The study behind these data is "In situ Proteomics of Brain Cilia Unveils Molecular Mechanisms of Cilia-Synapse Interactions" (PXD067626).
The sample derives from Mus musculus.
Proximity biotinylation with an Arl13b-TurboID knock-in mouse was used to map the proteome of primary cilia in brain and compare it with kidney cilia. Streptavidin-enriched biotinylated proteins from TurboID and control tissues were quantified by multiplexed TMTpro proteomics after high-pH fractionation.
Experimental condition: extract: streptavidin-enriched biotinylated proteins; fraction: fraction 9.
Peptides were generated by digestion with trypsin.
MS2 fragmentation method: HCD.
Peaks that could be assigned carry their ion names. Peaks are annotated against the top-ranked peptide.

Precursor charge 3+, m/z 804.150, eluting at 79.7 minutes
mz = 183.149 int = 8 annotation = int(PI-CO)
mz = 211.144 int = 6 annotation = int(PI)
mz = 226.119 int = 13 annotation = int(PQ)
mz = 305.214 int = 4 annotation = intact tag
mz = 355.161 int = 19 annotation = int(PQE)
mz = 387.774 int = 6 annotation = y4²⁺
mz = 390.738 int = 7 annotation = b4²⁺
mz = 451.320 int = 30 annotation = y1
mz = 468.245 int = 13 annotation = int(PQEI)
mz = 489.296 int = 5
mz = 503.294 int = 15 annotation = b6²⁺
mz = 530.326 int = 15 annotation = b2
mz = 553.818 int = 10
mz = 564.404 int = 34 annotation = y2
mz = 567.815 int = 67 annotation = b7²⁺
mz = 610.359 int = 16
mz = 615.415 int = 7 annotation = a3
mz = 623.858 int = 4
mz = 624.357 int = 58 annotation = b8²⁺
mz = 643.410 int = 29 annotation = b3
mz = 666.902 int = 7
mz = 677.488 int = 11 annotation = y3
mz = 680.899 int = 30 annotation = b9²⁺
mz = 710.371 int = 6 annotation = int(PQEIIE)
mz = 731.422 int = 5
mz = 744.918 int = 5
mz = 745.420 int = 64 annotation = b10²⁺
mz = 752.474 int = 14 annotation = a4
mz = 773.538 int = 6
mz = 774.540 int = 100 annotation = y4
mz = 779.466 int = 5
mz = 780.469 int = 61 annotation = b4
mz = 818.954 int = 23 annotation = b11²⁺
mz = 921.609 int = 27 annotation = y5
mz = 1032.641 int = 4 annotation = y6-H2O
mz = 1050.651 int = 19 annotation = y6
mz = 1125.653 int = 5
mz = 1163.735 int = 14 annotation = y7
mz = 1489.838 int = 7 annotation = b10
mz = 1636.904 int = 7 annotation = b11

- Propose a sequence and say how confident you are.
  [TMTpro]-PQIHPQEIIEFPILK[TMTpro] [99%]

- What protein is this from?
  ERI1 exoribonuclease 3 (Eri3, Q8C460), residues 158 to 172.

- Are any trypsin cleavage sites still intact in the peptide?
  Count: 0.